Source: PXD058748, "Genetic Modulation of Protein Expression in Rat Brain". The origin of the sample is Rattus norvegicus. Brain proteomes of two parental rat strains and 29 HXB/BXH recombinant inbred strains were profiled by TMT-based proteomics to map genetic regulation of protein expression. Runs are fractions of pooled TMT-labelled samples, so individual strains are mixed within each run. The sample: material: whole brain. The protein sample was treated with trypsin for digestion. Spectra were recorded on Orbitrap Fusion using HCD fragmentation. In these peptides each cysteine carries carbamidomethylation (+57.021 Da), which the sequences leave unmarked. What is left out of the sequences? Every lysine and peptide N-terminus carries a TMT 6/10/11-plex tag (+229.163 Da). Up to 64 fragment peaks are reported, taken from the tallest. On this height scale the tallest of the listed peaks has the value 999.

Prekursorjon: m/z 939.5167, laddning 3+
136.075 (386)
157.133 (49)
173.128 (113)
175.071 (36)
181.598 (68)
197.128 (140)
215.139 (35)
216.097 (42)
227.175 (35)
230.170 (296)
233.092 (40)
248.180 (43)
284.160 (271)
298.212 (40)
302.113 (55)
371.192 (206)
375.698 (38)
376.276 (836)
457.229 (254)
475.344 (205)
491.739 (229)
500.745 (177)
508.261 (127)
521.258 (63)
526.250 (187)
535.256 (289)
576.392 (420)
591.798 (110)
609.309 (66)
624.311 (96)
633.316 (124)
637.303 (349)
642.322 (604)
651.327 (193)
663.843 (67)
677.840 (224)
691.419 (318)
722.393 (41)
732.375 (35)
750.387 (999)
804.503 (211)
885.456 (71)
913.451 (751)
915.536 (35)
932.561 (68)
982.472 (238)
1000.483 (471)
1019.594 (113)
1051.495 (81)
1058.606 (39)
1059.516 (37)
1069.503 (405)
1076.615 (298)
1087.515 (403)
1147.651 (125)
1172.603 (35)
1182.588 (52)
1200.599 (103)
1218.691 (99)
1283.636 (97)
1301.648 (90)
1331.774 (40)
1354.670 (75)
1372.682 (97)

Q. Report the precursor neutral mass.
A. Neutral mass = 3 × (m/z − 1.00728) = 2815.528 Da.

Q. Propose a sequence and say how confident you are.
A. YDELYSSLTALLAAGSQLDTVK (confidence 99%)

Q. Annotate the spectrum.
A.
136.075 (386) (immonium Y)
157.133 (49) (none)
173.128 (113) (none)
175.071 (36) (internal SS)
181.598 (68) (none)
197.128 (140) (internal LT-H2O)
215.139 (35) (internal LT)
216.097 (42) (internal SQ)
227.175 (35) (internal LL)
230.170 (296) (whole tag)
233.092 (40) (none)
248.180 (43) (none)
284.160 (271) (none)
298.212 (40) (internal ALL)
302.113 (55) (none)
371.192 (206) (none)
375.698 (38) (none)
376.276 (836) (y1)
457.229 (254) (none)
475.344 (205) (y2)
491.739 (229) (none)
500.745 (177) (none)
508.261 (127) (b2)
521.258 (63) (none)
526.250 (187) (none)
535.256 (289) (none)
576.392 (420) (y3)
591.798 (110) (none)
609.309 (66) (a3)
624.311 (96) (none)
633.316 (124) (none)
637.303 (349) (b3)
642.322 (604) (none)
651.327 (193) (none)
663.843 (67) (none)
677.840 (224) (none)
691.419 (318) (y4)
722.393 (41) (a4)
732.375 (35) (b4-H2O)
750.387 (999) (b4)
804.503 (211) (y5)
885.456 (71) (a5)
913.451 (751) (b5)
915.536 (35) (y6-NH3)
932.561 (68) (y6)
982.472 (238) (b6-H2O)
1000.483 (471) (b6)
1019.594 (113) (y7)
1051.495 (81) (none)
1058.606 (39) (y8-H2O)
1059.516 (37) (a7)
1069.503 (405) (b7-H2O)
1076.615 (298) (y8)
1087.515 (403) (b7)
1147.651 (125) (y9)
1172.603 (35) (a8)
1182.588 (52) (b8-H2O)
1200.599 (103) (b8)
1218.691 (99) (y10)
1283.636 (97) (b9-H2O)
1301.648 (90) (b9)
1331.774 (40) (y11)
1354.670 (75) (b10-H2O)
1372.682 (97) (b10)

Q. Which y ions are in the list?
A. y1, y2, y3, y4, y5, y6, y7, y8, y9, y10 and y11.